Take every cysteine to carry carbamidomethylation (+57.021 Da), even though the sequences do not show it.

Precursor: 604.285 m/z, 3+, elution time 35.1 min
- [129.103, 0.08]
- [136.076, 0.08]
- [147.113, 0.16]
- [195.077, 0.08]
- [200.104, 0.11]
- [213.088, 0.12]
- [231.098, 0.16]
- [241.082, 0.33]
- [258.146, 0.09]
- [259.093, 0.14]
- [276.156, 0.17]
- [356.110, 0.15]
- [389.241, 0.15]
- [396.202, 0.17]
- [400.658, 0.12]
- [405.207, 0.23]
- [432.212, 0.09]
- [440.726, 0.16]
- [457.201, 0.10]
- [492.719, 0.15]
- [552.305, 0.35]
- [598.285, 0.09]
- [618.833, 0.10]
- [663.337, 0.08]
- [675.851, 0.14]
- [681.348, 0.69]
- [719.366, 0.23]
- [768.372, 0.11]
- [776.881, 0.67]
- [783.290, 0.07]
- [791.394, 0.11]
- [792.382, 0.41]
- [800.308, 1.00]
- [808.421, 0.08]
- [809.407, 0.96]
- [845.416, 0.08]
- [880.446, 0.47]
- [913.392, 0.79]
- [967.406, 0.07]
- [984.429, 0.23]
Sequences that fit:
1. EEDSNKDLAQQ[Deamidated]YLEK | 99%
Modifications: deamidation on Q11
Calculated mass: 1809.8269 Da
Explained intensity: 95%
Backbone bonds with an ion: 11 of 14
Protein's organism: Homo sapiens
Observed mass: 1809.833 Da
Order not shown by the fragments: K6-L8
Ion assignments:
m/z 147.113: y1
m/z 276.156: y2
m/z 389.241: y3
m/z 552.305: y4
m/z 681.348: y5
m/z 809.407: y6
m/z 405.207: y6(2+)
m/z 880.446: y7
m/z 440.726: y7(2+)
m/z 618.833: y10(2+)
m/z 675.851: y11(2+)
m/z 719.366: y12(2+)
m/z 776.881: y13(2+)
m/z 259.093: b2
m/z 129.103: y1-H2O
m/z 258.146: y2-H2O
m/z 663.337: y5-H2O
m/z 791.394: y6-H2O
m/z 792.382: y6-NH3
m/z 396.202: y6-H2O(2+)
m/z 432.212: y7-NH3(2+)
m/z 768.372: y13-NH3(2+)
m/z 241.082: b2-H2O
m/z 356.110: b3-H2O
m/z 800.308: b7-H2O
m/z 400.658: b7-H2O(2+)
m/z 913.392: b8-H2O
m/z 457.201: b8-H2O(2+)
m/z 984.429: b9-H2O
m/z 492.719: b9-H2O(2+)
m/z 231.098: a2
m/z 598.285: prec-H2O(3+)
m/z 200.104: internal AQ
m/z 136.076: imm. Y

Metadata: The analysed material came from Homo sapiens. The digestion used trypsin. The peptide ions were fragmented by HCD.